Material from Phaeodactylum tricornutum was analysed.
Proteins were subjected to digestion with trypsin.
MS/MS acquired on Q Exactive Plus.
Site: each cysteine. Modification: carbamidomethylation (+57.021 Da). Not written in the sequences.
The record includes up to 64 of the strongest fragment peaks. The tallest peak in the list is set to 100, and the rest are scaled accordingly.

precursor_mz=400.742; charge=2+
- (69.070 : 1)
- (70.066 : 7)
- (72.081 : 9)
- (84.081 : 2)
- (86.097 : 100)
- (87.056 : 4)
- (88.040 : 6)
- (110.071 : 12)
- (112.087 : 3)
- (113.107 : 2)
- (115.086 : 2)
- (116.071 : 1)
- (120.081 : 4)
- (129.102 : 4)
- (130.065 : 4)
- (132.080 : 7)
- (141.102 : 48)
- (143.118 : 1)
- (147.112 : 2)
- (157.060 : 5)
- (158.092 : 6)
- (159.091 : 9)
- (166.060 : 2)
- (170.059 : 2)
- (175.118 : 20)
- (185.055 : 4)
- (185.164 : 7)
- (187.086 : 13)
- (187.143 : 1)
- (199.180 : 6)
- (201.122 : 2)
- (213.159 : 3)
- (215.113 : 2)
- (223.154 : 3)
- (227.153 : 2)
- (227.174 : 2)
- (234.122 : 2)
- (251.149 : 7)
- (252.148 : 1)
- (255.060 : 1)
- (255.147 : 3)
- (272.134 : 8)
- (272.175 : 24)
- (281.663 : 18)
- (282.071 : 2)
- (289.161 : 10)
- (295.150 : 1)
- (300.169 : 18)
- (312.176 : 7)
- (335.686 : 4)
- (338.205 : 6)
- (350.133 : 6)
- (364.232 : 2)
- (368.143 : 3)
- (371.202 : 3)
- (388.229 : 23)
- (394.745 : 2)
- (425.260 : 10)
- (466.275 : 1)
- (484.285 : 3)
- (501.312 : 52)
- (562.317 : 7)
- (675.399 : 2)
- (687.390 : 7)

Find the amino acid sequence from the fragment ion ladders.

From precursor m/z 400.742 and charge 2+, the neutral mass comes to 799.469 Da.

y ladder from the C-terminus, baseline water + proton = 19.018:
y1 175.118: +156.100 = R
y? 289.161: +114.043 = maybe N, or G + G
y? 388.229: +99.068 = V
y? 501.312: +113.083 = L/I
y? 687.390: +186.078 = W
From the final y ion to the full peptide (MH+): 113.09 = L/I

These singly charged ions give only part of the sequence: LWLV(114.043 Da)R. L is written for L/I.

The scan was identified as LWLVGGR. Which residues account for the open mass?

Gap 114.043 -> GG (114.043)
Whole peptide: calculated 799.470 Da, measured 799.469.

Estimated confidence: confident
Explained peaks:
mz,ion
72.081,Imm-V
86.097,Imm-L/I
112.087,Imm-R-NH3
158.092,y1-NH3
159.091,Imm-W
175.118,y1
185.164,int LV-CO
213.159,int LV
215.113,y2-NH3
272.134,y3-NH3
272.175,a2
289.161,y3
300.169,b2
335.686,y6-NH3++
371.202,y4-NH3
388.229,y4
484.285,y5-NH3
501.312,y5
687.390,y6